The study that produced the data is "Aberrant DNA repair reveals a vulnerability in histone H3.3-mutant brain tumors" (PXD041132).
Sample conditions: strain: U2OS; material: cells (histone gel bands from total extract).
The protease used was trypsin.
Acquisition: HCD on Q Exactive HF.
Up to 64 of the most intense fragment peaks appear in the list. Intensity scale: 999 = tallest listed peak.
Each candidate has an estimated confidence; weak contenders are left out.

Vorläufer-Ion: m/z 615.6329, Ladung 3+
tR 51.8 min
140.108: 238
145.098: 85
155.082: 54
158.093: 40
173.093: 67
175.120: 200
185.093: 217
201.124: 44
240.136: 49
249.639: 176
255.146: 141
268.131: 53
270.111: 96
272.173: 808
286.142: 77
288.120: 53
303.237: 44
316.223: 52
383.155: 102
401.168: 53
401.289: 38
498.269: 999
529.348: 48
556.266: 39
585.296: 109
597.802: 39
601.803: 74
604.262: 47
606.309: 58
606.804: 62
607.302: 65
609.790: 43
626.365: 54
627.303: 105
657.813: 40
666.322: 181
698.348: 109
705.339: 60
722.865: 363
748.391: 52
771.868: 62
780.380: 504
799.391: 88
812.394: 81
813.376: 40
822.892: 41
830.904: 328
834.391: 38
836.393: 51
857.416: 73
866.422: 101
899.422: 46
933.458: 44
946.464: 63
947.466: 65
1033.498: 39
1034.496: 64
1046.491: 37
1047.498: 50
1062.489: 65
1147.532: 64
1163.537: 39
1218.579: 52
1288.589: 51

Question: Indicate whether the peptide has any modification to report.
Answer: Yes. To be listed: acetylation on the N-terminus.

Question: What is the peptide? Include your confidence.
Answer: (ac)-AATDLERFSNAEPEPR (prob. 99%)

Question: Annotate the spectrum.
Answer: [(175.12, "y1 +R"), (272.17, "y2 +P"), (498.27, "y4 +PE"), (249.64, "y4^2"), (698.35, "y6 +AE"), (812.39, "y7 +N"), (899.42, "y8 +S"), (1046.49, "y9 +F"), (601.80, "y10^2 +R"), (666.32, "y11^2 +E"), (722.87, "y12^2 +L"), (780.38, "y13^2 +D"), (830.90, "y14^2 +T"), (866.42, "y15^2 +A"), (185.09, "b2 +(ac)-AA"), (286.14, "b3 +T"), (401.17, "b4 +D"), (799.39, "b7 +LER"), (946.46, "b8 +F"), (1033.50, "b9 +S"), (1147.53, "b10 +N"), (1218.58, "b11 +A"), (609.79, "b11^2"), (158.09, "y1-17"), (255.15, "y2-17"), (657.81, "y11-17^2"), (771.87, "y13-17^2"), (857.42, "y15-18^2"), (268.13, "b3-18"), (383.16, "b4-18"), (145.10, "internal AT-28"), (155.08, "internal AT-18"), (173.09, "internal AT"), (270.11, "internal ATD-18"), (288.12, "internal ATD"), (947.47, "b8 isotope")]

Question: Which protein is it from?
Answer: Septin-8 (SEPTIN8, Q92599), residues 2 to 17.

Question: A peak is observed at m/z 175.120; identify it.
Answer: m/z 175.120 is due to y1, that is, the last residue (R), charge 1+.

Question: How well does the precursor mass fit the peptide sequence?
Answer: Since the calculated m/z is 615.6306, the error works out to +3.7 ppm.

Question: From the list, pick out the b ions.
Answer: b2, b3, b4, b7, b8, b9, b10 and b11.